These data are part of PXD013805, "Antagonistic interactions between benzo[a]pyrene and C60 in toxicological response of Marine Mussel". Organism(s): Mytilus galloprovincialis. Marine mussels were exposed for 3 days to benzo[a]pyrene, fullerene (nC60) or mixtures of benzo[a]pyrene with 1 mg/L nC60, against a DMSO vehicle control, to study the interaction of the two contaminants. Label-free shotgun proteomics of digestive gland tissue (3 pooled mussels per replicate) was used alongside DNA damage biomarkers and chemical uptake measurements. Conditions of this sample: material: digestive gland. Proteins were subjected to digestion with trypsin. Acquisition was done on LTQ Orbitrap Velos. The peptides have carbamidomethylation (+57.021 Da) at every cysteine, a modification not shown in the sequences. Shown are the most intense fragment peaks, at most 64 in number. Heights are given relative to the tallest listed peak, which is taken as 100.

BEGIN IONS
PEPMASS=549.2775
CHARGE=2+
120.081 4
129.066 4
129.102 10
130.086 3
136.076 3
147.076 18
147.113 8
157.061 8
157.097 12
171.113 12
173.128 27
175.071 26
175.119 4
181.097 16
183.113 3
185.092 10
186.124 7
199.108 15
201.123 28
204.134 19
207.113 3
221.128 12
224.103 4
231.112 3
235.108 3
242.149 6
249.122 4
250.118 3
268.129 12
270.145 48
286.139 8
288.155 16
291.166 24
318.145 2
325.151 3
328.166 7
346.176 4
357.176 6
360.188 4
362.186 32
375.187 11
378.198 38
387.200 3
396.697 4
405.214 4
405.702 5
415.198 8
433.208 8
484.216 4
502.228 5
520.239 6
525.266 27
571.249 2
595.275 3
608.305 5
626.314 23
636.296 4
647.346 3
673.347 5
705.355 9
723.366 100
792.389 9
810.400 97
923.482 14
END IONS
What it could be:
#1 SSISPTFSSGK (99%)
Theoretical neutral mass: 1096.5401 Da | Precursor mass error: +0.4 ppm | Explained intensity: 92% | Bonds covered: 9 of 10 | Organism: Mytilus galloprovincialis | Observed mass: 1096.540 Da
Marked peaks:
* 120.081 = imm F
* 129.102 = y1-H2O
* 130.086 = y1-NH3
* 147.076 = a2
* 147.113 = y1
* 157.061 = b2-H2O
* 157.097 = internal SP-CO
* 171.113 = internal PT-CO
* 173.128 = internal SI-CO
* 175.071 = b2
* 181.097 = internal PT-H2O
* 183.113 = internal SI-H2O
* 185.092 = internal SP
* 186.124 = y2-H2O
* 199.108 = internal PT
* 201.123 = internal SI
* 204.134 = y2
* 207.113 = internal FS-CO
* 221.128 = internal TF-CO
* 231.112 = internal TF-H2O
* 235.108 = internal FS
* 249.122 = internal TF
* 268.129 = internal SPT-H2O
* 270.145 = b3-H2O
* 286.139 = internal SPT
* 288.155 = b3
* 291.166 = y3
* 328.166 = internal PTF-H2O
* 346.176 = internal PTF
* 357.176 = b4-H2O
* 360.188 = y4-H2O
* 362.186 = y7++
* 375.187 = b4
* 378.198 = y4
* 396.697 = y8-H2O++
* 405.702 = y8++
* 433.208 = internal SPTF
* 520.239 = internal PTFSS
* 525.266 = y5
* 608.305 = y6-H2O
* 626.314 = y6
* 705.355 = y7-H2O
* 723.366 = y7
* 792.389 = y8-H2O
* 810.400 = y8
* 923.482 = y9